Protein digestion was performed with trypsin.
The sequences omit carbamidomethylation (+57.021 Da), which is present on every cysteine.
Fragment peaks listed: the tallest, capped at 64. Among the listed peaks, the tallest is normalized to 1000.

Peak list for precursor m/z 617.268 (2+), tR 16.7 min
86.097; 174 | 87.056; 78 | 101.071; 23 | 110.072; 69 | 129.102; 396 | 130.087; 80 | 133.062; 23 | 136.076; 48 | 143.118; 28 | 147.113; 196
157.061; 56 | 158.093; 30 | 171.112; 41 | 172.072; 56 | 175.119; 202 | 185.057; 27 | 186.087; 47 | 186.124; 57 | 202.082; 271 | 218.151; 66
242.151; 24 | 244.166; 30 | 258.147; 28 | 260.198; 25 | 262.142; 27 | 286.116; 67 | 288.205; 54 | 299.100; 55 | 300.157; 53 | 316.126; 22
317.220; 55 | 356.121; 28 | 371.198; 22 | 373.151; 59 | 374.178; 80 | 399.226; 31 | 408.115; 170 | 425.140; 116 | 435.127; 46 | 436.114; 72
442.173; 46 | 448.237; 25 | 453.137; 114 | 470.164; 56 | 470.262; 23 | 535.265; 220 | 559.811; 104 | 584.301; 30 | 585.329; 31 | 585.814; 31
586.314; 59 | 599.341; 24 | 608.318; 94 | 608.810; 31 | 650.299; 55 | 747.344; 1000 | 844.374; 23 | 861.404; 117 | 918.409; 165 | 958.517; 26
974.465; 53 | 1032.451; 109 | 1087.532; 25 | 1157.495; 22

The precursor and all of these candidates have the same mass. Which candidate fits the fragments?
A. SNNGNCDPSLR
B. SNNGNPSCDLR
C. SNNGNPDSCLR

C, that is, SNNGNPDSCLR. Matched b and y fragment ions: 10 for A, 11 for B and 13 for C.

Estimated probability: 0.99
Assigned peaks:
* 86.097 = immonium L/I
* 87.056 = immonium N
* 158.093 = y1-NH3
* 172.072 = internal-NG
* 175.119 = y1
* 185.057 = b2-NH3
* 202.082 = b2
* 286.116 = internal-NNG
* 288.205 = y2
* 299.100 = b3-NH3
* 316.126 = b3
* 356.121 = b4-NH3
* 373.151 = b4
* 374.178 = y6²⁺
* 448.237 = y3
* 470.164 = b5-NH3
* 535.265 = y4
* 650.299 = y5
* 747.344 = y6
* 844.374 = y7-NH3
* 861.404 = y7
* 918.409 = y8
* 1032.451 = y9